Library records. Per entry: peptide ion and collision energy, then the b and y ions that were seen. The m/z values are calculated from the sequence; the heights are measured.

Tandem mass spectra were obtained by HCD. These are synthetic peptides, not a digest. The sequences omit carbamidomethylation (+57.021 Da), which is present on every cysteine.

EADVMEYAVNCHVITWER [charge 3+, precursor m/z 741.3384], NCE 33
peak 175.119 / 0.58 y1
peak 201.087 / 0.09 b2
peak 316.114 / 0.81 b3
peak 415.182 / 0.14 b4
peak 470.754 / 0.55 y7^2
peak 490.241 / 0.14 y3
peak 550.769 / 0.09 y8^2
peak 591.289 / 0.64 y4
peak 607.790 / 0.35 y9^2
peak 657.325 / 0.53 y10^2
peak 692.843 / 0.55 y11^2
peak 704.373 / 0.78 y5
peak 774.375 / 0.59 y12^2
peak 803.441 / 1.00 y6
peak 838.896 / 0.35 y13^2
peak 904.416 / 0.74 y14^2
peak 940.500 / 0.73 y7
peak 1100.531 / 0.36 y8
peak 1214.573 / 0.62 y9
peak 1313.642 / 0.31 y10
peak 1384.679 / 0.15 y11

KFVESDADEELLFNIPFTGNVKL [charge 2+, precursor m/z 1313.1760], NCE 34
peak 260.197 / 0.45 y2
peak 276.171 / 0.13 b2
peak 359.265 / 0.07 y3
peak 473.308 / 0.08 y4
peak 504.282 / 0.10 b4
peak 530.330 / 0.19 y5
peak 591.314 / 0.08 b5
peak 631.377 / 0.22 y6
peak 632.291 / 0.03 b11^2
peak 706.341 / 0.12 b6
peak 777.378 / 0.09 b7
peak 778.446 / 0.04 y7
peak 875.499 / 1.00 y8
peak 892.405 / 0.17 b8
peak 960.509 / 0.03 y17^2
peak 988.583 / 0.06 y9
peak 1021.447 / 0.08 b9
peak 1102.625 / 0.04 y10
peak 1150.490 / 0.16 b10
peak 1249.694 / 0.07 y11
peak 1263.574 / 0.14 b11

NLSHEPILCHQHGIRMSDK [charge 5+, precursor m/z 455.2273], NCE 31
peak 147.113 / 0.88 y1
peak 228.134 / 0.08 b2
peak 315.164 / 0.06 y8^3
peak 315.166 / 0.06 b3
peak 403.537 / 0.48 y10^3
peak 403.713 / 0.20 y7^2
peak 456.880 / 0.87 y11^3
peak 472.243 / 0.56 y8^2
peak 494.575 / 1.00 y12^3
peak 532.270 / 0.39 y13^3
peak 536.272 / 0.32 y9^2
peak 564.620 / 0.40 y14^3
peak 581.268 / 0.07 b5
peak 604.801 / 0.91 y10^2
peak 636.313 / 0.08 y5
peak 678.321 / 0.23 b6
peak 684.817 / 0.94 y11^2
peak 741.359 / 0.58 y12^2
peak 797.901 / 0.17 y13^2
peak 806.419 / 0.37 y7
peak 846.427 / 0.09 y14^2
peak 943.478 / 0.37 y8
peak 1071.536 / 0.07 y9

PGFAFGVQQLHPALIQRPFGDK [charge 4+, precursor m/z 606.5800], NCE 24
peak 147.113 / 0.14 y1
peak 155.081 / 0.46 b2
peak 302.150 / 0.38 b3
peak 319.161 / 0.01 y3
peak 373.187 / 0.42 b4
peak 414.572 / 0.03 y11^3
peak 460.258 / 0.08 y12^3
peak 497.953 / 0.03 y13^3
peak 520.255 / 0.23 b5
peak 537.309 / 0.02 y9^2
peak 540.639 / 0.01 y14^3
peak 563.282 / 0.04 y5
peak 572.827 / 0.01 y10^2
peak 577.277 / 0.10 b6
peak 583.325 / 0.15 y15^3
peak 591.806 / 0.23 b11^2
peak 616.348 / 0.15 y16^3
peak 621.013 / 0.04 b17^3
peak 621.354 / 0.77 y11^2
peak 635.355 / 0.80 y17^3
peak 676.345 / 0.11 b7
peak 684.378 / 1.00 y18^3
peak 689.883 / 0.37 y12^2
peak 702.386 / 0.04 b19^3
peak 708.057 / 0.53 y19^3
peak 719.383 / 0.01 y6
peak 732.393 / 0.03 b14^2
peak 746.425 / 0.15 y13^2
peak 757.080 / 0.27 y20^3
peak 759.736 / 0.21 b21^3
peak 776.087 / 0.29 y21^3
peak 804.404 / 0.02 b8
peak 810.454 / 0.15 y14^2
peak 874.484 / 0.19 y15^2
peak 924.018 / 0.04 y16^2
peak 932.462 / 0.05 b9
peak 952.529 / 0.16 y17^2
peak 1026.063 / 0.10 y18^2
peak 1045.547 / 0.03 b10
peak 1061.581 / 0.04 y19^2
peak 1241.700 / 0.02 y11

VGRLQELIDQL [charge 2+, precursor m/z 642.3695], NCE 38
peak 132.102 / 0.10 y1
peak 157.097 / 0.01 b2
peak 260.160 / 0.06 y2
peak 277.674 / 0.02 b5^2
peak 313.198 / 0.11 b3
peak 342.195 / 0.10 b6^2
peak 375.187 / 0.03 y3
peak 398.737 / 0.09 b7^2
peak 426.282 / 0.05 b4
peak 455.279 / 0.02 b8^2
peak 554.341 / 0.17 b5
peak 683.383 / 1.00 b6
peak 796.468 / 0.92 b7
peak 909.552 / 0.28 b8
peak 1024.579 / 0.53 b9
peak 1152.637 / 0.04 b10

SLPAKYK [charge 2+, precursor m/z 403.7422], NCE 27
peak 147.113 / 0.03 y1
peak 201.123 / 0.22 b2
peak 303.684 / 0.99 y5^2
peak 310.176 / 0.04 y2
peak 360.226 / 0.02 y6^2
peak 438.271 / 0.05 y3
peak 509.308 / 0.09 y4
peak 606.361 / 1.00 y5
peak 660.372 / 0.01 b6

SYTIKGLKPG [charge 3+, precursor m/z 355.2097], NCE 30
peak 173.092 / 1.00 y2
peak 251.103 / 0.12 b2
peak 300.197 / 0.34 y6^2
peak 301.187 / 0.19 y3
peak 352.150 / 0.03 b3
peak 356.739 / 0.08 y7^2
peak 407.263 / 0.22 y8^2
peak 414.271 / 0.03 y4
peak 471.293 / 0.32 y5
peak 488.795 / 0.06 y9^2
peak 599.388 / 0.51 y6
peak 712.472 / 0.04 y7
peak 813.519 / 0.02 y8